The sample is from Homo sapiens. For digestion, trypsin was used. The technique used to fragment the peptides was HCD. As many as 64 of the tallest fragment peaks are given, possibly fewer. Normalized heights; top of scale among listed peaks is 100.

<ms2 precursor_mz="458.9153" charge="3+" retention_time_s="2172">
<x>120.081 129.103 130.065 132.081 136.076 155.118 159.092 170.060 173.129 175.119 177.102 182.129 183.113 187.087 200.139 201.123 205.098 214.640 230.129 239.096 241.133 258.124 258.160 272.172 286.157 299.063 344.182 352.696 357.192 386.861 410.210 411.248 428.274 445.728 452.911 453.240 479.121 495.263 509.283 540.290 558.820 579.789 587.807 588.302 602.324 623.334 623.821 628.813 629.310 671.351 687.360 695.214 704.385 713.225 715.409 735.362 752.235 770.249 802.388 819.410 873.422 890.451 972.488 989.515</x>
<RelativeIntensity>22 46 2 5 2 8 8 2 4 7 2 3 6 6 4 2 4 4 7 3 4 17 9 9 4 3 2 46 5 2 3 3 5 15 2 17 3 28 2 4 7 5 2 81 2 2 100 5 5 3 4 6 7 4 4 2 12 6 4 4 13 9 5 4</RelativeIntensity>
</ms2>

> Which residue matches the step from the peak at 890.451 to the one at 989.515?
Spacing 99.064 -> valine (V), residue mass 99.068.

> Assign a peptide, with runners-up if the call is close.
KAWVAN[Deamidated]FERPR
Confidence: 0.99

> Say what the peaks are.
175.119	y1
272.172	y2
428.274	y3
214.640	y3++
704.385	y5
352.696	y5++
819.410	y6
410.210	y6++
890.451	y7
445.728	y7++
989.515	y8
495.263	y8++
588.302	y9++
623.821	y10++
200.139	b2
671.351	b6
411.248	y3-NH3
540.290	y4-NH3
687.360	y5-NH3
344.182	y5-NH3++
802.388	y6-NH3
873.422	y7-NH3
972.488	y8-NH3
579.789	y9-NH3++
182.129	b2-H2O
183.113	b2-NH3
452.911	precursor-H2O+++
453.240	precursor-NH3+++
230.129	AW-CO internal
258.124	AW internal
258.160	WV-CO internal
286.157	WV internal
357.192	AWV internal
120.081	imm(F)
159.092	imm(W)